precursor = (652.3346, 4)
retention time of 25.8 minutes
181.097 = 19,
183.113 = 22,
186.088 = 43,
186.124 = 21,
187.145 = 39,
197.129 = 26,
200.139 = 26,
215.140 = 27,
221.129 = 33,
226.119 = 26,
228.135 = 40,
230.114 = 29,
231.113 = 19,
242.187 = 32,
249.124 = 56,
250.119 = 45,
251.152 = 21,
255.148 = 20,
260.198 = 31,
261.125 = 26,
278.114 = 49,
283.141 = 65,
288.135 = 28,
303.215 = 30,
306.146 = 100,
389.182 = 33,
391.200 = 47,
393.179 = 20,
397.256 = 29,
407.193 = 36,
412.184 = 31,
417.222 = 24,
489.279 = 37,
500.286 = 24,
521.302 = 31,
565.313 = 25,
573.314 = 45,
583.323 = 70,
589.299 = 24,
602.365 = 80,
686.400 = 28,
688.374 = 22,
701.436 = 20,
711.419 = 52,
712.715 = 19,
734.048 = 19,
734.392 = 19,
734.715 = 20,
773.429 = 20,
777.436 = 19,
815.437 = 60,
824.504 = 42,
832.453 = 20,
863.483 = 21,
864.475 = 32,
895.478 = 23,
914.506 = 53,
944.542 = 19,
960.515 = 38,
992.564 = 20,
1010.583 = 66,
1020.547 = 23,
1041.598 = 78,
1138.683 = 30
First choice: TGFTPGQENEFM[Oxidation]IKWLKGEHIK - 0.90
Modified residues: oxidation on M12
Mass error: +3.6 ppm
Explained intensity: 33%
Bond coverage: 10 of 21
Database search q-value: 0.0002
Neutral mass: 2605.309 Da
Peak assignments:
mz,ion
306.146,b3
583.323,y5
1010.583,y8
283.141,PGQ internal
711.419,y6
824.504,y7
407.193,b4
389.182,b4-H2O
242.187,y2-H2O
412.184,PGQE internal
260.198,y2
1138.683,y9
397.256,y3
288.135,b3-H2O
565.313,y5-H2O
992.564,y8-H2O
773.429,y12²⁺
734.048,y18³⁺
Probably mixed in: NYLVELGVGANR/2 at m/z 652.85, with b2 278.114, b3 391.200, y4 417.222, y6 573.314, y7 686.400, y8 815.437, y9 914.506

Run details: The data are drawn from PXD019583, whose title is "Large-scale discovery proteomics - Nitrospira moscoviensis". The sample under study is from Nitrospira moscoviensis. Proteolysis was carried out with trypsin. Data were collected on Q Exactive.